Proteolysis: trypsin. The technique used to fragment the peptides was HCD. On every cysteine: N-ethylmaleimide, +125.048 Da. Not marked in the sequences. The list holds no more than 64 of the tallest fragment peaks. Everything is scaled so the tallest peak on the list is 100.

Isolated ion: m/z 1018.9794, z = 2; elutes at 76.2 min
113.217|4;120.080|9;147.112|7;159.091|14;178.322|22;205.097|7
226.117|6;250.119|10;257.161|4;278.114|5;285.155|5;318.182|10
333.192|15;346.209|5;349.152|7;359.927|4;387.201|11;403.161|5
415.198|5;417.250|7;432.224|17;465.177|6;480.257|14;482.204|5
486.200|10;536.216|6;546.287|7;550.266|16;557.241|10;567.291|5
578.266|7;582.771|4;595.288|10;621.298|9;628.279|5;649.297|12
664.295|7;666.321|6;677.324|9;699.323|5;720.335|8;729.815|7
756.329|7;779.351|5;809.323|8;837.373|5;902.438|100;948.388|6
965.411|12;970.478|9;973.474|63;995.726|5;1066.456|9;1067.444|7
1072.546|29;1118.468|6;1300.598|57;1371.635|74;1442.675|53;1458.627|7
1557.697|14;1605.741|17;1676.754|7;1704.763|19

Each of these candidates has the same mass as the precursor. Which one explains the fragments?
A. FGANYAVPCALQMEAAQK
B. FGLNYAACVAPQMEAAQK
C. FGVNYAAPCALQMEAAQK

B, namely FGLNYAACVAPQMEAAQK.

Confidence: near certain, 99%
Interpreted peaks:
y1+ 147.112
y3+ 346.209
y4+ 417.250
y5+ 546.287
y6+ 677.324
y8+ 902.438
y9+ 973.474
y10+ 1072.546
y11+ 1300.598
y12+ 1371.635
y13+ 1442.675
y14+ 1605.741
b2+ 205.097
b3+ 318.182
b4+ 432.224
b5+ 595.288
b6+ 666.321
b8+ 965.411
y2-H2O+ 257.161
b4-NH3+ 415.198
b5-NH3+ 578.266
b6-NH3+ 649.297
b7-NH3+ 720.335
b8-NH3+ 948.388
a5+ 567.291
internal-PQ 226.117
internal-NY-CO 250.119
internal-NY 278.114
internal-GLN 285.155
internal-NYA 349.152
internal-MEAA 403.161
internal-PQME 486.200
internal-PQMEA 557.241
internal-PQMEAA 628.279
imm F 120.080